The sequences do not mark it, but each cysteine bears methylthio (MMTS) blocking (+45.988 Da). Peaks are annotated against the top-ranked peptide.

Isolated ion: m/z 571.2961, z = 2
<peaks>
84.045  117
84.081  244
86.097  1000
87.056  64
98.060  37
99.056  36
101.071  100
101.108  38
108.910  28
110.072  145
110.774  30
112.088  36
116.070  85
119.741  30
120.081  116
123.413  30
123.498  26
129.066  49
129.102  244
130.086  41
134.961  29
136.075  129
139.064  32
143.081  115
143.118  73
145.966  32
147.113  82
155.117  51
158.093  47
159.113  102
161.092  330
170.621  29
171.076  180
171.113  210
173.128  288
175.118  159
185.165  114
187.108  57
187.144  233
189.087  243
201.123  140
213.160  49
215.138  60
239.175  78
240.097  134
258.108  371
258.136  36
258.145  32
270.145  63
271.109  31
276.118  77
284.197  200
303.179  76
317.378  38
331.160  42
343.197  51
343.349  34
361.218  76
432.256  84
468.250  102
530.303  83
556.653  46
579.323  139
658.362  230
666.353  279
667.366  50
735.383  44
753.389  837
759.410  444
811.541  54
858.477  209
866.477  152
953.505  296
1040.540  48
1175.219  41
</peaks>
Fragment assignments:
- 175.118: y1 +R
- 361.218: y3 +SV
- 432.256: y4 +A
- 579.323: y5 +F
- 666.353: y6 +S
- 753.389: y7 +S
- 866.477: y8 +I
- 953.505: y9 +S
- 1040.540: y10 +S
- 189.087: b2 +TS
- 276.118: b3 +S
- 158.093: y1-NH3
- 735.383: y7-H2O
- 468.250: y9-H2O^2
- 171.076: b2-H2O
- 258.108: b3-H2O
- 161.092: a2
- 159.113: int SV-CO
- 173.128: int SI-CO
- 187.108: int SV
- 201.123: int SI
- 258.145: int ASV
- 86.097: immonium L/I
- 112.088: immonium R-NH3
- 120.081: immonium F
Leading candidate: TSSISSFASVR - 99%
Modified residues: none; Calculated mass: 1140.5775 Da; Matched intensity: 54%; Backbone bonds with an ion: 9 of 10; Order not fixed by the main ion series: S9-V10

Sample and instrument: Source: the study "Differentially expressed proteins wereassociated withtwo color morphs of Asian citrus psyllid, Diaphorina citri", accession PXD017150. Material from Diaphorina citri was analysed. Digestion of the proteins employed trypsin. The data come from Q Exactive.